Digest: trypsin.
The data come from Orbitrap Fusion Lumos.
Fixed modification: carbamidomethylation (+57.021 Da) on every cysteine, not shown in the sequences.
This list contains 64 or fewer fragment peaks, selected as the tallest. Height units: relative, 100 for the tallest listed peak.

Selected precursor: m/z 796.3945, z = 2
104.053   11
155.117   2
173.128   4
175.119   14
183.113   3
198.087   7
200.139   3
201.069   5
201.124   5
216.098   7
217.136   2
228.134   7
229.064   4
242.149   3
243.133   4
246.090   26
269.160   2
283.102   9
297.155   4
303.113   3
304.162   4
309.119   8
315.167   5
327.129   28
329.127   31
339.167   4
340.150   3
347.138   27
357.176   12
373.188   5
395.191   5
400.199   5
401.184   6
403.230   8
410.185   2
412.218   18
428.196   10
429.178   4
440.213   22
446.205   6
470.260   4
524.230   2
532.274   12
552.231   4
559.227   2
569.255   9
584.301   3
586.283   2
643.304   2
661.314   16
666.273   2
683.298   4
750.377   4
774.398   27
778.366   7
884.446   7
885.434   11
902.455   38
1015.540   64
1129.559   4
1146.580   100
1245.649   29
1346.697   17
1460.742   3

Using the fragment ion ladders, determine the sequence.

With m/z 796.3945 and charge 2+, the precursor has a neutral mass of 1590.774 Da.

We read the y series from the C-terminus, starting from water plus a proton (19.018):
y1 175.119: +156.101 = R
y2 304.162: +129.043 = E
y3 403.230: +99.068 = V
y4 532.274: +129.044 = E
y5 661.314: +129.040 = E
y6 774.398: +113.084 = L/I
y7 902.455: +128.057 = Q
y8 1015.540: +113.085 = L/I
y9 1146.580: +131.040 = M
y10 1245.649: +99.069 = V
y11 1346.697: +101.048 = T
y12 1460.742: +114.045 = N
From the final y ion to the whole peptide (MH+): 131.04 = M

b ladder (N-terminus first), start = proton (1.007):
b2 246.090: +245.083 = a gap that could be M + N
b3 347.138: +101.048 = T
b4 446.205: +99.067 = V

MNTVMLQLEEVER matches; calculated mass 1590.775 Da. The ladders do not distinguish L from I.

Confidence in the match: 0.99
Fragment ions: 1146.580 y9 | 1015.540 y8 | 902.455 y7 | 329.127 b3-H2O | 1245.649 y10 | 347.138 b3 | 774.398 y6 | 246.090 b2 | 1346.697 y11 | 661.314 y5 | 175.119 y1 | 532.274 y4 | 104.053 imm(M) | 885.434 y7-NH3 | 428.196 b4-H2O | 403.230 y3 | 198.087 NT-H2O internal | 216.098 NT internal | 884.446 y7-H2O | 446.205 b4 | 201.124 TV internal | 315.167 NTV internal | 373.188 MLQ internal | 229.064 b2-NH3 | 429.178 b4-NH3 | 173.128 TV-CO internal | 243.133 LE internal | 304.162 y2 | 297.155 NTV-H2O internal | 1129.559 y9-NH3 | 183.113 TV-H2O internal | 1460.742 y12 | 242.149 LQ internal | 643.304 y5-H2O